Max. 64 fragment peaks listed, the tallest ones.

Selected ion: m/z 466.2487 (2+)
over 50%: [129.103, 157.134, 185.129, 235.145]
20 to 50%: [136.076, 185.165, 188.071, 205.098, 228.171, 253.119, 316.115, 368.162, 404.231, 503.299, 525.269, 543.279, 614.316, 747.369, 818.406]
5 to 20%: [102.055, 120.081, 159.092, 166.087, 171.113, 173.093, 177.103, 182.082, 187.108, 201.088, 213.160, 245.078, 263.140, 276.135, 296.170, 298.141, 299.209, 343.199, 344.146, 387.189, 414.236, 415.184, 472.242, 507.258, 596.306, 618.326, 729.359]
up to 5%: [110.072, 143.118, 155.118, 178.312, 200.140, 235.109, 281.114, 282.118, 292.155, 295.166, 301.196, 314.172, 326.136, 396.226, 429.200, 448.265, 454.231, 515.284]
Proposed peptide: LAEDVKAW (secure)
Mods: none; Elemental formula: C43H66N10O13; Mass error: +1.9 ppm; Matched intensity: 44%; Protein: Sulfhydryl oxidase 1 (QSOX1, O00391); Specificity: one end was not made by the enzyme; Stretches of unproven order: none
Fragment annotation:
157.134 a2
185.129 b2
404.231 y3
205.098 y1
747.369 y6
818.406 y7
503.299 y4
316.115 int. AED
618.326 y5
415.184 int. AEDV
414.236 int. DVKA
729.359 y6-H2O
344.146 int. EDV
276.135 y2
472.242 int. EDVK
159.092 imm. W
102.055 imm. E
343.199 int. DVK
299.209 int. VKA
326.136 int. EDV-H2O
429.200 b4
314.172 b3

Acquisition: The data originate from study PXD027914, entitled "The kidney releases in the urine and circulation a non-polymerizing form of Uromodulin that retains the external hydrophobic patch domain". organism=Homo sapiens. The digest was prepared with chymotrypsin. Fragmentation mode: HCD.